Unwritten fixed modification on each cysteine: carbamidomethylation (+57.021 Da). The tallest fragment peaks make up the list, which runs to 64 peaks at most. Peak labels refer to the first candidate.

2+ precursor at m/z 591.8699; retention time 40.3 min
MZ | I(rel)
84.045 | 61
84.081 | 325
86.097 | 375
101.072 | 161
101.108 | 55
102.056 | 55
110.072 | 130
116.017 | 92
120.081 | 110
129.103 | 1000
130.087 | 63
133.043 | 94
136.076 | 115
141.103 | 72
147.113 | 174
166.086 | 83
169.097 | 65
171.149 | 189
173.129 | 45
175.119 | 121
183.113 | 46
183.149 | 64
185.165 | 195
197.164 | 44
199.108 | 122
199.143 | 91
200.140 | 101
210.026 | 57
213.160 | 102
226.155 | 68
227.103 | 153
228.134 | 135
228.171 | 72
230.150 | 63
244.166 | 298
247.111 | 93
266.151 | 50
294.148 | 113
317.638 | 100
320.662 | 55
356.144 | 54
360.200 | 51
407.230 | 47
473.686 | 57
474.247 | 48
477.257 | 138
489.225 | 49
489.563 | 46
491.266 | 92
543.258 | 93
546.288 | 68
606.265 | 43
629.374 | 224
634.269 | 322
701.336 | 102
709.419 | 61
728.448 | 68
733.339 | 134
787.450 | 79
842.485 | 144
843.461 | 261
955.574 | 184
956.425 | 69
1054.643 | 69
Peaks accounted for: y_1 (175.119), y_4 (360.200), y_7 (629.374), y_8 (728.448), y_9 (842.485), y_10 (955.574), y_11 (1054.643), b_2 (228.171), a_1 (101.108), imm K-NH3 (84.081), imm L/I (86.097)
Proposed sequence: KVINVGVIGAGR, 0.98
Calculated mass: 1181.7244 Da | Matched intensity: 21% | Cleavages seen: 7 of 11 | Protein: Myo-inositol dehydrogenase myo-inositol dehydrogenase (Esi_0297_0006, D7FVN4) | Precursor neutral mass: 1181.725 Da | Specificity: one end was not made by the enzyme | Order not fixed by the main ion series: G6-I8, G9-G11

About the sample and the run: The sample analysed here came from Ectocarpus siliculosus. Recorded for this sample: strain: Ec32; material: histones from isolated nuclei; extract: acid-extracted histones, SDS-PAGE gel band, protease digest. Digested with trypsin. Fragmentation was carried out by HCD, with Q Exactive HF-X as the instrument.